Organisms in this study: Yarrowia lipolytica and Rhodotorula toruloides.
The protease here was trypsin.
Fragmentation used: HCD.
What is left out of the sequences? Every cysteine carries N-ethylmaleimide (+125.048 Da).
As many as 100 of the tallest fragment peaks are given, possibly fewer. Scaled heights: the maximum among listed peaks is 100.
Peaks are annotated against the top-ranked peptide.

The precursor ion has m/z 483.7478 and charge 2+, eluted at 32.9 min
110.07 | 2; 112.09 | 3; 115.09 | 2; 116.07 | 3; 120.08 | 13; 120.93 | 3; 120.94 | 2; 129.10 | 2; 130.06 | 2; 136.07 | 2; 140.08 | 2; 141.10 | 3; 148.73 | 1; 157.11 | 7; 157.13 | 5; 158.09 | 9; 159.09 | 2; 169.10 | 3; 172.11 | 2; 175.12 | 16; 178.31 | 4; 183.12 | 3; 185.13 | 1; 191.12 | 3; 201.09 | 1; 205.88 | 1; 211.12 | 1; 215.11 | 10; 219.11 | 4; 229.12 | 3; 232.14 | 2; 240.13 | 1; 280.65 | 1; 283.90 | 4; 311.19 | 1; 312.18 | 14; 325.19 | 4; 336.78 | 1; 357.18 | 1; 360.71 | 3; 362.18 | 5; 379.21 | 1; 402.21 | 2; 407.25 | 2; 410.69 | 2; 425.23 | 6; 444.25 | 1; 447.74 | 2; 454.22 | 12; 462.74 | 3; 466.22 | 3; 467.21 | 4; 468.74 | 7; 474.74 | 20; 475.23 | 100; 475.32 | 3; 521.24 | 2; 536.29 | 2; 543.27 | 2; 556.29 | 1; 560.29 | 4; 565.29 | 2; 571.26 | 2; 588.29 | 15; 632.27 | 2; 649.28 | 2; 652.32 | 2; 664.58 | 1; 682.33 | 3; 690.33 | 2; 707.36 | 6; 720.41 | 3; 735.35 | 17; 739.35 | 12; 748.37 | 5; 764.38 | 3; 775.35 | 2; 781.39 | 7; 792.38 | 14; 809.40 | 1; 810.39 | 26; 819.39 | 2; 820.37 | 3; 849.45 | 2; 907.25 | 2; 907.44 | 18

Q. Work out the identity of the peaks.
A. y1 +R (175.12), y2 +G (232.14), y3 +F (379.21), y4 +W (565.29), y5 +S (652.32), y6 +S (739.35), y7 +A (810.39), b4 (402.21), b5 +W (588.29), b6 +F (735.35), b7 +G (792.38), y1-H2O (157.11), y1-NH3 (158.09), y2-NH3 (215.11), y3-NH3 (362.18), b2-NH3 (211.12), b5-NH3 (571.26), b7-NH3 (775.35), a5 (560.29), a6 (707.36), a7 (764.38), prec-H2O^2+ (474.74), prec-NH3^2+ (475.23), immonium R-NH3 (112.09), immonium F (120.08), immonium W (159.09)

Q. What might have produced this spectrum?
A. RASSWFGR (almost certain)

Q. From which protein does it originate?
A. FGENESH: predicted gene_10.163 protein (FGENESH: predicted gene_10.163, A0A0K3CLZ5, Rhodotorula toruloides), residues 21 to 28; the same sequence is also encoded elsewhere (other genes: 1).

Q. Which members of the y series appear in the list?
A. y1, y2, y3, y4, y5, y6 and y7.

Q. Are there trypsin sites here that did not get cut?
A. 1 left uncut: after R1.

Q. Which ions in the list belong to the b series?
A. b4, b5, b6 and b7.